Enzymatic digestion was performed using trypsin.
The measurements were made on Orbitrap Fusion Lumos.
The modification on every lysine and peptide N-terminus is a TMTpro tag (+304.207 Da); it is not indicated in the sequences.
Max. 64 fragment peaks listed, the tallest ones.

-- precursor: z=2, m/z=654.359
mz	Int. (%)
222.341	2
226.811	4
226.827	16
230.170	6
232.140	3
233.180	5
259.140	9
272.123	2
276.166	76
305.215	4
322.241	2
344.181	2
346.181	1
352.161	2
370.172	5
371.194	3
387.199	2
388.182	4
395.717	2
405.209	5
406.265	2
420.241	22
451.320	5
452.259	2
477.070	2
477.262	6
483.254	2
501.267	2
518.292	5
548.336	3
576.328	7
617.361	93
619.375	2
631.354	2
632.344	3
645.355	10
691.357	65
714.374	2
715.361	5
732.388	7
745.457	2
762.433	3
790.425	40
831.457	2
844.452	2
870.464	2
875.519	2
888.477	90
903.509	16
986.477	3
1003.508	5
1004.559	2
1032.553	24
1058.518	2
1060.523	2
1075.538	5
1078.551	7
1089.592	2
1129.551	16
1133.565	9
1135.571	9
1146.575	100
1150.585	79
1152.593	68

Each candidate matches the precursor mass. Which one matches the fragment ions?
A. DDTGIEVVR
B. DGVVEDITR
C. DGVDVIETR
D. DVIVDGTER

Selected: C, DGVDVIETR. Matched fragment ions of the b and y series: 2 for A, 8 for B, 14 for C and 5 for D.

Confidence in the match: 0.99
Annotated peaks:
- y2-NH3, 259.140
- int. GVD, 272.123
- y2, 276.166
- whole tag, 305.215
- int. IET, 344.181
- int. GVDV, 371.194
- y3-H2O, 387.199
- y3-NH3, 388.182
- y3, 405.209
- b1, 420.241
- b2, 477.262
- y4-NH3, 501.267
- y4, 518.292
- a3, 548.336
- b3, 576.328
- y5, 617.361
- precursor-H2O++, 645.355
- b4, 691.357
- y6-H2O, 714.374
- y6-NH3, 715.361
- y6, 732.388
- a5, 762.433
- b5, 790.425
- y7, 831.457
- y8-H2O, 870.464
- a6, 875.519
- y8, 888.477
- b6, 903.509
- a7, 1004.559
- b7, 1032.553